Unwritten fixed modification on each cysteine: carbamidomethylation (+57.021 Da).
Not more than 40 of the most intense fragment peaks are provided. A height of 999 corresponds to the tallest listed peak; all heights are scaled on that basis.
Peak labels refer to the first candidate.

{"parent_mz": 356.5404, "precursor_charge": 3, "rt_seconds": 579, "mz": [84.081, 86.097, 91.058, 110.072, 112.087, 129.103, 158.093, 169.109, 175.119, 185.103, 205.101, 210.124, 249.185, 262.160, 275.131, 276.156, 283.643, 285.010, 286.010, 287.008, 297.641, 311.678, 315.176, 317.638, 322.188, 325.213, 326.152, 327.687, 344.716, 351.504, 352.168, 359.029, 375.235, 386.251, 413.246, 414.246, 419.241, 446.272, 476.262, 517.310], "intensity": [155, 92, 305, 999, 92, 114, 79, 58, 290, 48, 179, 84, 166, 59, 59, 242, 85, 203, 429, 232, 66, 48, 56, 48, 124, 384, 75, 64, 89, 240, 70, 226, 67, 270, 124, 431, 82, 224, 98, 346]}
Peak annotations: 175.12 -> y(1) +R | 375.24 -> y(3) +SL | 446.27 -> y(4) +A | 517.31 -> y(5) +A | 327.69 -> y(6)^2+ +H | 315.18 -> b(3) +RAS | 158.09 -> b(3)^2+ | 414.25 -> b(4) +V | 276.16 -> b(5)^2+ +H | 311.68 -> b(6)^2+ +A | 386.25 -> a(4) | 86.10 -> immonium L/I | 110.07 -> immonium H | 112.09 -> immonium R-NH3
Potential peptides:
* RASVHAASLR	0.99
Molecular formula: C44H78N18O13
Precursor error: -0.2 ppm
Explained intensity: 46%
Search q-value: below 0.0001
Order not shown by the fragments: R1-S3, S8-L9

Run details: Sampled organism(s): Frankia alni ACN14a. The sample: strain: ACN14a. Protease used: trypsin. Note that the instrument was Q Exactive.